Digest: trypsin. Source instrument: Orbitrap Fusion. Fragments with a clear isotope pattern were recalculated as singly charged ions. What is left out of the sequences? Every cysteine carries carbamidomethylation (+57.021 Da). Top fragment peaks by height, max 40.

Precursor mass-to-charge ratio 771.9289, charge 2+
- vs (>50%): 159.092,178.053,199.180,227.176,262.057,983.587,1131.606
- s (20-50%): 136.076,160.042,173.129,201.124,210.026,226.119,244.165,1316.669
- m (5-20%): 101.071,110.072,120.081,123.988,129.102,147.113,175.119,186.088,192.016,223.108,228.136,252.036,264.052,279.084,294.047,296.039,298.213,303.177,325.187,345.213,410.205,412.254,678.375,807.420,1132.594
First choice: IIANPQVEFSVTPK
Est. probability: 99%
Chemical formula: C71H115N17O21; Explained intensity: 41%; Backbone bonds with an ion: 8 of 13; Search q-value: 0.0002; Residues whose order the peaks leave open: P5-V7, F9-V11
Peak annotations:
ion	m/z
immonium Q	101.07
immonium F	120.08
y1-H2O	129.10
y1	147.11
a2	199.18
b2	227.18
y2	244.17
b3	298.21
internal PQV	325.19
y3	345.21
b4	412.25
y6	678.38
y7	807.42
y10	1131.61
y12	1316.67